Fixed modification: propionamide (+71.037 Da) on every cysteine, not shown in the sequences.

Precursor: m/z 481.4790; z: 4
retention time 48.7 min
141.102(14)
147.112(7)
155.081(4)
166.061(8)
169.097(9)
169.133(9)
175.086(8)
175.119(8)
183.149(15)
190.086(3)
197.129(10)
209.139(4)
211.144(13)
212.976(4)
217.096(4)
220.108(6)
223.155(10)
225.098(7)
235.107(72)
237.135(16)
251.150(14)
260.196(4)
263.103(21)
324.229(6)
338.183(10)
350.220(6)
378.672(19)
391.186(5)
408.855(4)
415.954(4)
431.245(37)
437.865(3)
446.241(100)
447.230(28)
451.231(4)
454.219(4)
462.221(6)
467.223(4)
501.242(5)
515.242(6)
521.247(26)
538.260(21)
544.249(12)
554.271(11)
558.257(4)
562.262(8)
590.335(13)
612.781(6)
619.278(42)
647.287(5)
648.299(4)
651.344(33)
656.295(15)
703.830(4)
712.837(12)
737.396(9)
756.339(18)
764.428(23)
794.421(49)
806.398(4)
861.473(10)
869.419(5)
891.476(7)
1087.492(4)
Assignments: {"y1": 175.12, "y4": 447.23, "y5": 562.26, "y6": 619.28, "y7": 756.34, "y7^2+": 378.67, "y8": 869.42, "y10": 1087.49, "y10^2+": 544.25, "y11^2+": 612.78, "y11^3+": 408.86, "y12^2+": 656.30, "y12^3+": 437.87, "y13^2+": 712.84, "y14^3+": 521.25, "y14^4+": 391.19, "y15^3+": 554.27, "y15^4+": 415.95, "b2": 263.10, "b8^2+": 462.22, "y12-H2O^2+": 647.29, "y13-H2O^2+": 703.83, "a2": 235.11, "HLS internal": 338.18, "VHL internal": 350.22}
Likeliest peptide: DFVHLSHSMLHGDGTNR
Confidence: 0.99
Runners-up: none found
Chemical formula: C81H123N27O26S | Monoisotopic mass: 1921.8853 Da | Error: +0.8 ppm | Share of listed intensity explained: 41% | Cleavages seen: 13 of 16 | Source protein: Carnitine O-palmitoyltransferase 2, mitochondrial (CPT2, Q2KJB7) | Position in protein: 334-350 | Organism: Bos taurus | Stretches of unproven order: D1-F2, G14-N16

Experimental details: Sample species: Bos taurus. The sample: strain: German Holstein; material: kidney cortex and medulla; medium: total mixed ration, 15% crude protein. The proteins were cleaved with trypsin. Which instrument? Q Exactive HF.